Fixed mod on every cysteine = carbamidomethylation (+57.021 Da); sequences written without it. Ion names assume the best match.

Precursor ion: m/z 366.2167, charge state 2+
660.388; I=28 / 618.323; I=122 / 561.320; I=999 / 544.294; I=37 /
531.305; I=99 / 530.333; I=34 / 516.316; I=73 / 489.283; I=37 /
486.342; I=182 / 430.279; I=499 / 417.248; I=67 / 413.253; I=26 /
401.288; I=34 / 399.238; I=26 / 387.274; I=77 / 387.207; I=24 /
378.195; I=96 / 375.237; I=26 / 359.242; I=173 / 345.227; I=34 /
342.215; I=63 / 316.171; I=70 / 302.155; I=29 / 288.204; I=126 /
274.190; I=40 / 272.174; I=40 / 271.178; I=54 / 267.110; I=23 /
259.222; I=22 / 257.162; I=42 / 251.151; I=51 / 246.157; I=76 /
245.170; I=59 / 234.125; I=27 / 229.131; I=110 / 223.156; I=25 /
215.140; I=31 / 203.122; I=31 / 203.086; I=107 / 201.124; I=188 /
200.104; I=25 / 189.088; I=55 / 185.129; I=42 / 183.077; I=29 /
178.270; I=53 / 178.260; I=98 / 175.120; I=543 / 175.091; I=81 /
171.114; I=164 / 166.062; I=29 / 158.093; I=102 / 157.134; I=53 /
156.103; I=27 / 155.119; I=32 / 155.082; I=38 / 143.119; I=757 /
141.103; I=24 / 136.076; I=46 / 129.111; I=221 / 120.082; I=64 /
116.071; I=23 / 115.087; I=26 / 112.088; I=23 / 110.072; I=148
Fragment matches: y1 +R at 175.120, y2 +A at 246.157, y3 +L at 359.242, y4 +A at 430.279, y5 +M at 561.320, y6 +V at 660.388, b2 +AV at 171.114, b3 +M at 302.155, y1-17 at 158.093, y2-17 at 229.131, y3-17 at 342.215, y4-17 at 413.253, y5-17 at 544.294, a2 at 143.119, internal AL-28 at 157.134, internal MA-28 at 175.091, internal AL at 185.129, internal MA at 203.086, internal MAL at 316.171, internal MALA at 387.207, R-17 immonium at 112.088
Peptide matches:
1. AVMALAR [99%]
Modifications: none
Theoretical neutral mass: 730.4160 Da
Precursor mass error: +3.9 ppm
Bonds covered: 6 of 6
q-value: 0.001
Protein match: Hypothetical conserved protein (RHE_CH00874, Q2KBV1)
Residues: 232-238
Species: Rhizobium etli

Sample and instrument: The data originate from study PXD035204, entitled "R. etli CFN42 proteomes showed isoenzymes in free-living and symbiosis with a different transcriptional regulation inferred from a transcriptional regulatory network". The sample originates from Rhizobium etli CFN 42. Experimental condition: strain: CFN42; material: bacteroids from root nodules; setting: symbiosis with Phaseolus vulgaris; time: 18 days post-inoculation. Proteolytic enzyme: trypsin. The instrument was LTQ, and the fragmentation method was HCD.